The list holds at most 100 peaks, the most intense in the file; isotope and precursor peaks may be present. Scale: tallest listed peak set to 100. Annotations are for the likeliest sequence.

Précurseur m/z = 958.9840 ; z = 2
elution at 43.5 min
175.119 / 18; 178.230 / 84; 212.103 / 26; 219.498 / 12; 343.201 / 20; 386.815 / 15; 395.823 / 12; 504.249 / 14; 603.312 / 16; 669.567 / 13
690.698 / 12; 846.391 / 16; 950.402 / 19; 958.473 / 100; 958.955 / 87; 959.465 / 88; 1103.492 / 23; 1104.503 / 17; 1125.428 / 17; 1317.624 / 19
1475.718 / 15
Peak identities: 212.103 (b3-18); 1103.492 (y12); 343.201 (b4); 1317.624 (y14); 1104.503 (y12 M+1); 603.312 (y6); 846.391 (y9); 1475.718 (y16); 504.249 (y5)
Putative peptide: ASALVSATIDAAAGDVGNDAK, probability 90%
PTMs: none
Elemental formula: C79H133N23O32
Calculated mass: 1915.9487 Da
Precursor mass error: +2.5 ppm
Matched intensity: 26%
Backbone bonds with an ion: 7 of 20
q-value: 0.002
Neutral mass: 1915.953 Da
Peptide ends: one end was not made by the enzyme

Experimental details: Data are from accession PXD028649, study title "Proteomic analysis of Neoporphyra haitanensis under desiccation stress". The sample analysed here came from Pyropia haitanensis. The protease used was trypsin. The fragmentation method was HCD, and the measurements were made on Orbitrap Fusion Lumos.